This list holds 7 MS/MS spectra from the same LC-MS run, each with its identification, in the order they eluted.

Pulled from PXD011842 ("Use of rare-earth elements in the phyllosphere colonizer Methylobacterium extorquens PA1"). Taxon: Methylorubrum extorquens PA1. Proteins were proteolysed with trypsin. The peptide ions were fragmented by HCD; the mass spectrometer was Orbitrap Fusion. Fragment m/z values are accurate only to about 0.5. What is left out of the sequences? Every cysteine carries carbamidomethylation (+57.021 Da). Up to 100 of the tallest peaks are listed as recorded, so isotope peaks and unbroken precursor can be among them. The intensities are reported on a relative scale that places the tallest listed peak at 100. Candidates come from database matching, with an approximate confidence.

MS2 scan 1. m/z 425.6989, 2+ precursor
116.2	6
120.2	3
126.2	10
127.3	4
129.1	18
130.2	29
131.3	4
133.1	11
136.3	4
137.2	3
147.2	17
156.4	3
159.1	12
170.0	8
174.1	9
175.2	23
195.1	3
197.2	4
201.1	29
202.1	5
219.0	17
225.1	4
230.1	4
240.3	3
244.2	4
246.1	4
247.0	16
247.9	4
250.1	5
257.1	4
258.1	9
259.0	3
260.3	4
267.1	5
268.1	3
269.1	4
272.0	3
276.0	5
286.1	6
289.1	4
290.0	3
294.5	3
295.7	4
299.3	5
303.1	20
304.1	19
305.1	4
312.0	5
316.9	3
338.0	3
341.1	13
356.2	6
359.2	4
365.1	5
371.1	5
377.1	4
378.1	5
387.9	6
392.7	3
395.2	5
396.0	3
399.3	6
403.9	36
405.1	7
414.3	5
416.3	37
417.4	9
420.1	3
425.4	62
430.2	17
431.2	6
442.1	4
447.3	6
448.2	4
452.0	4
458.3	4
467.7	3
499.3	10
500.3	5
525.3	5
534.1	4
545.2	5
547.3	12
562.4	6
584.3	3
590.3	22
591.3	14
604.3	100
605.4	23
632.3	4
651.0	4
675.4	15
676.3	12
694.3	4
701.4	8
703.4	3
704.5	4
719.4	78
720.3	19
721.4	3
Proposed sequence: MDGMLQR (0.99)
Backbone bonds with an ion: 6 of 6
Organism: Methylorubrum extorquens
Observed mass: 849.383 Da
Peak annotations:
| m/z | ion |
|---|---|
| 175.2 | y1 |
| 219.0 | a2 |
| 247.0 | b2 |
| 303.1 | y2 |
| 304.1 | b3 |
| 399.3 | y3-NH3 |
| 416.3 | y3 |
| 417.4 | y3 M+1 |
| 547.3 | y4 |
| 604.3 | y5 |
| 605.4 | y5 M+1 |
| 719.4 | y6 |
| 720.3 | y6 M+1 |

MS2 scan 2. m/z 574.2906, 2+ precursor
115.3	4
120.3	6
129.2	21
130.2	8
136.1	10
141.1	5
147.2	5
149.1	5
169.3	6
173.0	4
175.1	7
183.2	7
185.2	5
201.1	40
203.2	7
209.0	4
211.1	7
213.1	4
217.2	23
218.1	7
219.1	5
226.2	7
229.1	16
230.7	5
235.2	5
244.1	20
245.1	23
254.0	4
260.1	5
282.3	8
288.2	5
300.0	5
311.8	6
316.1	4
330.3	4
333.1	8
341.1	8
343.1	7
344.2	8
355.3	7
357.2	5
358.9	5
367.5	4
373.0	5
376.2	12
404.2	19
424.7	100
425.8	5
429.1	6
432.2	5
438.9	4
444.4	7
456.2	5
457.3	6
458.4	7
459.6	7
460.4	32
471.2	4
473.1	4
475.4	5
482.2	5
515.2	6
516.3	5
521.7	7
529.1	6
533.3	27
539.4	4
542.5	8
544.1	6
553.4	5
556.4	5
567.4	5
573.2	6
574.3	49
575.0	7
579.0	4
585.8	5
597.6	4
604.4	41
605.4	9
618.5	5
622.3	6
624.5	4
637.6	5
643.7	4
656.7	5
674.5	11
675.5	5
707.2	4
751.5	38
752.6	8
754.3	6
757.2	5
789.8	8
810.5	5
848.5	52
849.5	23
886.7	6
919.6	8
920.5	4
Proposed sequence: EVAPFAEAGTR (0.99)
Backbone bonds with an ion: 7 of 10
Observed mass: 1146.567 Da
Peak annotations:
| m/z | ion |
|---|---|
| 175.1 | y1 |
| 201.1 | a2 |
| 229.1 | b2 |
| 282.3 | b3-H2O |
| 376.2 | y7²⁺ |
| 404.2 | y4 |
| 424.7 | y8²⁺ |
| 460.4 | y9²⁺ |
| 533.3 | y5 |
| 604.4 | y6 |
| 605.4 | y6 M+1 |
| 751.5 | y7 |
| 752.6 | y7 M+1 |
| 848.5 | y8 |
| 849.5 | y8 M+1 |
| 919.6 | y9 |
| 920.5 | y9 M+1 |

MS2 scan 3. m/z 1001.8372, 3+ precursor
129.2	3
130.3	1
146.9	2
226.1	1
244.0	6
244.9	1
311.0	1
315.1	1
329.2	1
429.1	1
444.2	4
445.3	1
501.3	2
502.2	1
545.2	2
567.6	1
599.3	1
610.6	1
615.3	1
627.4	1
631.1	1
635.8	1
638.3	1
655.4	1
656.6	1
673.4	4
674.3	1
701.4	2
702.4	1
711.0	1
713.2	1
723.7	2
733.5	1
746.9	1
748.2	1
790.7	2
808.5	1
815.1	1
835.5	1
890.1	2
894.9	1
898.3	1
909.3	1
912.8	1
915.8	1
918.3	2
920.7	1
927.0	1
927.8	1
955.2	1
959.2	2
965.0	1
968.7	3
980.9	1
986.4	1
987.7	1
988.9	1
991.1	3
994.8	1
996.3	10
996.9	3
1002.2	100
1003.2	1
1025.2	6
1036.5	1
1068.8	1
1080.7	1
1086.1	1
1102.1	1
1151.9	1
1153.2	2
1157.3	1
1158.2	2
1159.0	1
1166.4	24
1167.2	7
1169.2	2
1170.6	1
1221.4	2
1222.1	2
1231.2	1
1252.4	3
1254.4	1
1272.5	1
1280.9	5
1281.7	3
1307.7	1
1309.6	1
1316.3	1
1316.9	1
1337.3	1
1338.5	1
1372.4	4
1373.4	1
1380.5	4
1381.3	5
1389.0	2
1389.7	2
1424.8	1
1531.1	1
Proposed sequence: KVTDTQPGQLTGPTNGPNGPRADAEWAPK (0.99)
Backbone bonds with an ion: 15 of 28
Observed mass: 3002.490 Da
Peak annotations:
| m/z | ion |
|---|---|
| 129.2 | y1-H2O |
| 146.9 | y1 |
| 244.0 | y2 |
| 315.1 | y3 |
| 329.2 | b3 |
| 444.2 | b4 |
| 445.3 | b4 M+1 |
| 501.3 | y4 |
| 545.2 | b5 |
| 655.4 | b6-H2O |
| 673.4 | b6 |
| 674.3 | b6 M+1 |
| 701.4 | y6 |
| 702.4 | y6 M+1 |
| 733.5 | y14²⁺ |
| 918.3 | y18²⁺ |
| 968.7 | y19²⁺ |
| 1025.2 | y20²⁺ |
| 1166.4 | y23²⁺ |
| 1252.4 | b25²⁺ |
| 1280.9 | y25²⁺ |
| 1380.5 | b27²⁺ |
| 1389.0 | y27²⁺ |
| 1424.8 | b14 |

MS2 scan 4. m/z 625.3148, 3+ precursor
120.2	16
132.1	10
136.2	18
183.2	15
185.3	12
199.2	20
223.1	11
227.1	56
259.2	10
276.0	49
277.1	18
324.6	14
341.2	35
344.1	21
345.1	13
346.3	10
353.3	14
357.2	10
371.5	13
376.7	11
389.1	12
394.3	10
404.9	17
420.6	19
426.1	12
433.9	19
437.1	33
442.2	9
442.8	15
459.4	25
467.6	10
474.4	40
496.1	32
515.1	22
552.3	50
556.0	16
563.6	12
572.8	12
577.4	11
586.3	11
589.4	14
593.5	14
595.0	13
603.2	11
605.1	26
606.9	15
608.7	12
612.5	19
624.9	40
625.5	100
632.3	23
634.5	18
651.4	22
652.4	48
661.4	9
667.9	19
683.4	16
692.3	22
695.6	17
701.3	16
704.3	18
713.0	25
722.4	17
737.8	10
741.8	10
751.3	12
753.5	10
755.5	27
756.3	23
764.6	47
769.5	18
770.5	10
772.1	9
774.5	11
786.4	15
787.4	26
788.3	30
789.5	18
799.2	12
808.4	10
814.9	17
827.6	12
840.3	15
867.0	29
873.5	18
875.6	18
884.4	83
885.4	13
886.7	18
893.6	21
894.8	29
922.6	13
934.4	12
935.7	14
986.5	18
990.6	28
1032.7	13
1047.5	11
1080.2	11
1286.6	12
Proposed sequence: DVREPSAEPEIVFETR (0.99)
Backbone bonds with an ion: 7 of 15
Observed mass: 1872.923 Da
Peak annotations:
| m/z | ion |
|---|---|
| 120.2 | imm F |
| 259.2 | y2-NH3 |
| 276.0 | y2 |
| 353.3 | b3-H2O |
| 442.8 | b8²⁺ |
| 496.1 | y8²⁺ |
| 552.3 | y4 |
| 556.0 | b10²⁺ |
| 612.5 | b11²⁺ |
| 651.4 | y5 |
| 755.5 | b7 |
| 764.6 | y6 |
| 884.4 | b8 |
| 885.4 | b8 M+1 |
| 893.6 | y7 |
| 990.6 | y8 |

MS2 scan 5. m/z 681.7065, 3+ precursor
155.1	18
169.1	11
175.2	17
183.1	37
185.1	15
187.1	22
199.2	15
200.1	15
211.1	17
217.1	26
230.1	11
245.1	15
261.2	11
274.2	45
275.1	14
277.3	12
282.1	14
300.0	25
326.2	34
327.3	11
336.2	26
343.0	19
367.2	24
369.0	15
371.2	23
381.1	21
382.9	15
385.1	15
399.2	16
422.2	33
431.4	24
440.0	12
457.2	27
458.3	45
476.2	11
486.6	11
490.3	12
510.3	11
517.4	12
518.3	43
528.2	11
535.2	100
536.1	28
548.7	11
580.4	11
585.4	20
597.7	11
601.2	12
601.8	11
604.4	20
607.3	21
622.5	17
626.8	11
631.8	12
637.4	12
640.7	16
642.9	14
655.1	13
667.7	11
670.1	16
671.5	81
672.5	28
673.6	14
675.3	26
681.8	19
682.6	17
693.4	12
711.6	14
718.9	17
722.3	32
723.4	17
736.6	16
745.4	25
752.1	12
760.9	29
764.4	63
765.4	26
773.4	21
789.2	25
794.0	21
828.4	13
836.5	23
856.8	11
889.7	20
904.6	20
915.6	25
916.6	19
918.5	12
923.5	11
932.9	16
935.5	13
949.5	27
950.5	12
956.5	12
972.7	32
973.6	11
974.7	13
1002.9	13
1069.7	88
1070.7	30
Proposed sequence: QAADAPPLPLPGPFPVATQR (0.90)
Backbone bonds with an ion: 9 of 19
Organism: Methylorubrum extorquens
Observed mass: 2042.098 Da
Peak annotations:
| m/z | ion |
|---|---|
| 175.2 | y1 |
| 326.2 | b7²⁺ |
| 457.2 | b5 |
| 458.3 | y8²⁺ or y4-NH3 |
| 535.2 | y10²⁺ |
| 640.7 | y12²⁺ |
| 671.5 | y6 |
| 672.5 | y6 M+1 |
| 745.4 | y14²⁺ |
| 764.4 | b8 |
| 765.4 | b8 M+1 |
| 794.0 | y15²⁺ |
| 915.6 | y8 |
| 972.7 | y9 |
| 973.6 | y9 M+1 |
| 1069.7 | y10 |
| 1070.7 | y10 M+1 |

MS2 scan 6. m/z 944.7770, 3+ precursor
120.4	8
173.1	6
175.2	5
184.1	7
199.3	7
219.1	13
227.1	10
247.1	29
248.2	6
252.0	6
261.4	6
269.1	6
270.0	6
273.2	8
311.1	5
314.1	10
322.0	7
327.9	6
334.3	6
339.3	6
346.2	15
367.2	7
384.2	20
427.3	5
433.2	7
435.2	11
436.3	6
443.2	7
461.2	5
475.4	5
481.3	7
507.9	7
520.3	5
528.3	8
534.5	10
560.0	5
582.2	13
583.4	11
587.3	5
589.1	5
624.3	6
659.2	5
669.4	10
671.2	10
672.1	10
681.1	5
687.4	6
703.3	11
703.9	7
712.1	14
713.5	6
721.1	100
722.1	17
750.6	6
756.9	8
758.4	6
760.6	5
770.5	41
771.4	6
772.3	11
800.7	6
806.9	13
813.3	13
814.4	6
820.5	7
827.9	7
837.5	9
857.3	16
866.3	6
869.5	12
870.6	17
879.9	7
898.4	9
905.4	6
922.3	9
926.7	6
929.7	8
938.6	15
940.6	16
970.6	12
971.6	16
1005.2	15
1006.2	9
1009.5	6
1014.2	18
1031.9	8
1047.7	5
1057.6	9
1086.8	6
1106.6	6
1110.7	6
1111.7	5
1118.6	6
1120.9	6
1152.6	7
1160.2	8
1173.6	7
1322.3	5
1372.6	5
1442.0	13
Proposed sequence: FVVFSPEPAECEPGNDSTVTSFIFR (0.99)
Backbone bonds with an ion: 13 of 24
Organism: Methylorubrum extorquens
Observed mass: 2831.309 Da
Peak annotations:
| m/z | ion |
|---|---|
| 175.2 | y1 |
| 219.1 | a2 |
| 247.1 | b2 |
| 346.2 | b3 |
| 435.2 | y3 |
| 582.2 | y4 |
| 669.4 | y5 |
| 672.1 | y12²⁺ |
| 721.1 | y13²⁺ |
| 770.5 | y6 |
| 771.4 | y6 M+1 |
| 869.5 | y7 |
| 970.6 | y8 |
| 1005.2 | y18-H2O²⁺ |
| 1014.2 | y18²⁺ |
| 1057.6 | y9 |

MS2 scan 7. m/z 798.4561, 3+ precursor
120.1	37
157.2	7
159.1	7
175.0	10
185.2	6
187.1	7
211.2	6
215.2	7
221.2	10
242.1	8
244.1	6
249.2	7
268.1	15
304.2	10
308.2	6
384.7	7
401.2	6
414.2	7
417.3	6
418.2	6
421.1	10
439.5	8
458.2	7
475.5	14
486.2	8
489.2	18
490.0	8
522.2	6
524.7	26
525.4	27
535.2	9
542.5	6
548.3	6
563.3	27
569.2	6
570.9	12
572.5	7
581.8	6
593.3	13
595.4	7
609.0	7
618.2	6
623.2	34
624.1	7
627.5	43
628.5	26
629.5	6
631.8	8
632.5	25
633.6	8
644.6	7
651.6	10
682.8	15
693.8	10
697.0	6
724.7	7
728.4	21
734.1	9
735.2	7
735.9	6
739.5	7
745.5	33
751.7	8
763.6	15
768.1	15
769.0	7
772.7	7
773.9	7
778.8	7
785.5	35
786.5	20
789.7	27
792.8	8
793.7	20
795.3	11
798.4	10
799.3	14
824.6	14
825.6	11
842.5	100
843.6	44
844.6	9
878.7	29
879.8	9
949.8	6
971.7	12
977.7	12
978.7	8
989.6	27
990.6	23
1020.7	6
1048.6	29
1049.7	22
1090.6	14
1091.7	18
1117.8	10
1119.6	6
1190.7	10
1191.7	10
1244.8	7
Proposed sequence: AAPPLLTLQDVALTFGGTPLIER (0.99)
Backbone bonds with an ion: 12 of 22
Observed mass: 2392.346 Da
Peak annotations:
| m/z | ion |
|---|---|
| 120.1 | imm F |
| 157.2 | y1-H2O |
| 175.0 | y1 |
| 304.2 | y2 |
| 417.3 | y3 |
| 563.3 | b6 |
| 593.3 | y11-H2O²⁺ |
| 627.5 | y5 |
| 728.4 | y6 |
| 785.5 | y7 |
| 786.5 | y7 M+1 |
| 792.8 | precursor-H2O³⁺ |
| 824.6 | b17-H2O²⁺ or y8-H2O |
| 842.5 | y8 |
| 843.6 | y8 M+1 |
| 989.6 | y9 |
| 1090.6 | y10 |
| 1119.6 | b11 |
| 1190.7 | b12 |